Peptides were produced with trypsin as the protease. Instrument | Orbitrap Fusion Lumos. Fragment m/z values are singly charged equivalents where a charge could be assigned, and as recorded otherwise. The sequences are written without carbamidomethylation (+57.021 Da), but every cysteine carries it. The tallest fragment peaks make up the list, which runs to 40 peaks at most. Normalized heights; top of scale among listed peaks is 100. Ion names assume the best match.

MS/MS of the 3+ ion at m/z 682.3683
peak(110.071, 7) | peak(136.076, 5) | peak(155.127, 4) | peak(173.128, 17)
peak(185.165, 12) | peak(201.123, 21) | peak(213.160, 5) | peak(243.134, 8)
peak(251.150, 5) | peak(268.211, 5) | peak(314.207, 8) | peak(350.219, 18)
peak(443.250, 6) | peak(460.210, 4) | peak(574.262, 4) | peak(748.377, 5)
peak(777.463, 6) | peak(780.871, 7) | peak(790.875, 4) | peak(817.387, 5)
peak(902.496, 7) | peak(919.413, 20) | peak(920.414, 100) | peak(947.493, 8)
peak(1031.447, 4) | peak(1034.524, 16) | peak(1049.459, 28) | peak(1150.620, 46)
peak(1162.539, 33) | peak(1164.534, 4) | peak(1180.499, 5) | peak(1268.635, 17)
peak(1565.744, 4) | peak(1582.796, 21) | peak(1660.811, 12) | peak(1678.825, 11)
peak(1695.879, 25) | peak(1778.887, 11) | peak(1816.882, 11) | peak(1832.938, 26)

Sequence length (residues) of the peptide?
19 residues long.

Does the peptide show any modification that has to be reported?
Yes, report a heavy SILAC label on K19.

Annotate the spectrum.
y17	1832.938
y16	1695.879
y15	1582.796
b3	350.219
y12	1268.635
y10	1034.524
b16-H2O	1660.811
a2	185.165
b16	1678.825
y9	947.493
immonium H	110.071
b7	777.463
b2	213.160
immonium Y	136.076
y2	268.211
y1	155.127

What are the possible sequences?
#1 VIHLSNLPHSGYSDSAVLK[+8.0142], 0.99

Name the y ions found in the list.
y1, y2, y9, y10, y12, y15, y16 and y17.

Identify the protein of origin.
Matrin-3 (MATR3, P43243), residues 497 to 515.

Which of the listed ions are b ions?
b2, b3, b7 and b16.

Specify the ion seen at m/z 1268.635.
That's y12 at m/z 1268.635, in other words the last 12 residues (PHSGYSDSAVLK), charge 1+.